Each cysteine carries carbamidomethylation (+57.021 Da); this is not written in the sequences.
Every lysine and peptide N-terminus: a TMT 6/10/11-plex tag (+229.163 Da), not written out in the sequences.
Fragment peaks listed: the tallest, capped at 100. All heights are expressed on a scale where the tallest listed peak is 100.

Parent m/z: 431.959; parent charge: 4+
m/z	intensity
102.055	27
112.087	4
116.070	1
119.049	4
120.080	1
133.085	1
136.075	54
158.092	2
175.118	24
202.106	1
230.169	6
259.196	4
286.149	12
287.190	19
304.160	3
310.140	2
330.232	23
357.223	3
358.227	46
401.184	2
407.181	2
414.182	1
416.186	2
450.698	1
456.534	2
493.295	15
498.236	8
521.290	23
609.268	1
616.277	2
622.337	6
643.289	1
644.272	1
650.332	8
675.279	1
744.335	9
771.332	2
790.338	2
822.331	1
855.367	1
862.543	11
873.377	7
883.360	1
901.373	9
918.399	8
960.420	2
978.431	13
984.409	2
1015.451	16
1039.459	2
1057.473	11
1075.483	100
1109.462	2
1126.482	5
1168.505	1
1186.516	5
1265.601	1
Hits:
1) GAYEPFVVYQER + a calcium ion in place of two protons (+37.947 Da) (site open) - high, 90%
Protein's organism: Nematostella vectensis
Measured neutral mass: 1723.807 Da
Marked peaks:
102.055 immonium E
112.087 immonium R-17
120.080 immonium F
136.075 immonium Y
158.092 y1-17
175.118 y1
230.169 whole tag
259.196 a1
287.190 b1
330.232 a2
358.227 b2
407.181 y6-18^2
416.186 y6^2
493.295 a3
521.290 b3
622.337 a4
650.332 b4
960.420 y7-18
978.431 y7
1057.473 y8-18
1075.483 y8
1186.516 y9-18

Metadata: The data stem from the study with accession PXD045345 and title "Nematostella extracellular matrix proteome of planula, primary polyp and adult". Organism of origin: Nematostella vectensis. Recorded for this sample: material: decellularized mesoglea (extracellular matrix). The digesting enzyme was trypsin. The instrument was Q Exactive.